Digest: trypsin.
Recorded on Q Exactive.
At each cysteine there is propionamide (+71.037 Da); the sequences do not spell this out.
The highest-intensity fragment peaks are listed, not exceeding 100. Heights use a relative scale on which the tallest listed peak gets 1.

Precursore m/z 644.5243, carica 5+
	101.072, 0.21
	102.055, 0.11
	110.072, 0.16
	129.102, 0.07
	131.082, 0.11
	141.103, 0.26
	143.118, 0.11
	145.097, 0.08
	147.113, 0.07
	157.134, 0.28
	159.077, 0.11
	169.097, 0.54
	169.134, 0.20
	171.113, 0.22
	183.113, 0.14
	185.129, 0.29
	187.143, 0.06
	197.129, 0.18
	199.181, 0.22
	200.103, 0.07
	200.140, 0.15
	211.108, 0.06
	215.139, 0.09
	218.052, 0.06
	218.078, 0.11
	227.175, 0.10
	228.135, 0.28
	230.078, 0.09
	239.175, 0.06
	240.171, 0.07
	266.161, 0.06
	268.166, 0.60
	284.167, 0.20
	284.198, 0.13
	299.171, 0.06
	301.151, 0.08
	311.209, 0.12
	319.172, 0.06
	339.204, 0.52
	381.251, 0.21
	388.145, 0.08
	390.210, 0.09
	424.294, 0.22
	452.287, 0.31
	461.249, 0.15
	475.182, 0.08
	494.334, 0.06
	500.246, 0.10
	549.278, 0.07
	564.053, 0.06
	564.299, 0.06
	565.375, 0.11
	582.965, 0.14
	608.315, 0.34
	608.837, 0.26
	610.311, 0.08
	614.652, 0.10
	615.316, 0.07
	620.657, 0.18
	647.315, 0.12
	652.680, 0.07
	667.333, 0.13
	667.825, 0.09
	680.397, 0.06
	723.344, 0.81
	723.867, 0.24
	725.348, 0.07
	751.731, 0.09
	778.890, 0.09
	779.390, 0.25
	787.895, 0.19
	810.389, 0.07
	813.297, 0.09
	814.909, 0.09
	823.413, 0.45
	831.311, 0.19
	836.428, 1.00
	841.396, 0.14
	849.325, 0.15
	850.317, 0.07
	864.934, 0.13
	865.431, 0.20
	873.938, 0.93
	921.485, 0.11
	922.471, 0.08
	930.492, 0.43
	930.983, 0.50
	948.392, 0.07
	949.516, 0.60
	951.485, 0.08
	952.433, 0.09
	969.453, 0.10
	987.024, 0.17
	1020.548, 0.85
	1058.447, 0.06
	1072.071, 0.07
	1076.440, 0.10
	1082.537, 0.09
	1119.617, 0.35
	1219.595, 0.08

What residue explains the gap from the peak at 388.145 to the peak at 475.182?
Observed 87.037, residue mass 87.032, matched to serine (S).

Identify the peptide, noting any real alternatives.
{"GTNDSGSTEVQVALLTAQINHLQGHFSEHK": 0.99}

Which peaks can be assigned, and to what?
* 101.072 = Q immonium
* 102.055 = E immonium
* 110.072 = H immonium
* 129.102 = y1-H2O
* 131.082 = a2
* 147.113 = y1
* 159.077 = b2
* 266.161 = y2-H2O
* 284.198 = internal VAL
* 299.171 = internal QVA
* 301.151 = internal TAQ
* 388.145 = b4
* 475.182 = b5
* 500.246 = y4
* 549.278 = y14^3
* 582.965 = y15^3
* 620.657 = y16^3
* 647.315 = y5
* 723.867 = y12^2
* 778.890 = y13-H2O^2
* 779.390 = y13-NH3^2
* 787.895 = y13^2
* 814.909 = y14-NH3^2
* 823.413 = y14^2
* 831.311 = b9-H2O
* 841.396 = y7
* 849.325 = b9
* 864.934 = y15-H2O^2
* 865.431 = y15-NH3^2
* 873.938 = y15^2
* 921.485 = y16-H2O^2
* 948.392 = b10
* 952.433 = y8-NH3
* 969.453 = y8
* 987.024 = y17^2
* 1058.447 = b11-H2O
* 1072.071 = y19^2
* 1076.440 = b11
* 1082.537 = y9
* 1219.595 = y10

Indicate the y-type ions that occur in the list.
y1, y4, y5, y7, y8, y9, y10, y12, y13, y14, y15, y16, y17 and y19.

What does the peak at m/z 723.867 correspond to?
m/z 723.867 is y12^2: the last 12 residues (INHLQGHFSEHK), charge 2+.